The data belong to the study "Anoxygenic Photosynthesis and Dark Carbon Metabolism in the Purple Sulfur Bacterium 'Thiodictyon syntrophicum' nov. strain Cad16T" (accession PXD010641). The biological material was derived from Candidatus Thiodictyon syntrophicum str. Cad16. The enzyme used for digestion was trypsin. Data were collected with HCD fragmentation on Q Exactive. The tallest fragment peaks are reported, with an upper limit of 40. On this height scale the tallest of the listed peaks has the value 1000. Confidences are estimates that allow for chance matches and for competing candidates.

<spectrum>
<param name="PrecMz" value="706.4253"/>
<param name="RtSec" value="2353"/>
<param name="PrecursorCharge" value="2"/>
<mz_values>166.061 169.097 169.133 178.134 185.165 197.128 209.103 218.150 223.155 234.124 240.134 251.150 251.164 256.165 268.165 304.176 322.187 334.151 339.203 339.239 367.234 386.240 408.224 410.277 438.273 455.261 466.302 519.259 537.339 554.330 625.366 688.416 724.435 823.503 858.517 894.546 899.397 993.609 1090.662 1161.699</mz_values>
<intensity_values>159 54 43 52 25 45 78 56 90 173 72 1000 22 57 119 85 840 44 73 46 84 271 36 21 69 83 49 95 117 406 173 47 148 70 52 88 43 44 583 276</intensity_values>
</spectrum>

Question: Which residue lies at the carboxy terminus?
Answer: Lysine, written K.

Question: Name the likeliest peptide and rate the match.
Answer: LHAPVAVVAPAPAAK
Assignment confidence: very strong, 99%
Other candidates: -

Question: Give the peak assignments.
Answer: y(2)+ (218.150), y(4)+ (386.240), y(6)+ (554.330), y(7)+ (625.366), y(8)+ (724.435), y(9)+ (823.503), y(10)+ (894.546), y(11)+ (993.609), y(12)+ (1090.662), y(13)+ (1161.699), b(2)+ (251.150), b(3)+ (322.187), b(7)+ (688.416), b(9)+ (858.517), b(3)-H2O+ (304.176), a(2)+ (223.155), internal-AP (169.097), internal-PV-CO (169.133), internal-PV (197.128), internal-HA (209.103), internal-APA (240.134), internal-APV (268.165), internal-APVA (339.203), internal-PVAV (367.234), internal-PAPAA (408.224), internal-PVAVV (466.302), internal-PVAVVA (537.339)

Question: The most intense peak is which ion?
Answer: You are looking at b(2)+ at m/z 251.150, which corresponds to the first 2 residues (LH), charge 1+.

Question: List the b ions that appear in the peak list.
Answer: b2, b3, b7 and b9.

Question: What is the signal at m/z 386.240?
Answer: Assignment for m/z 386.240: y(4)+, i.e. the last 4 residues (PAAK), charge 1+.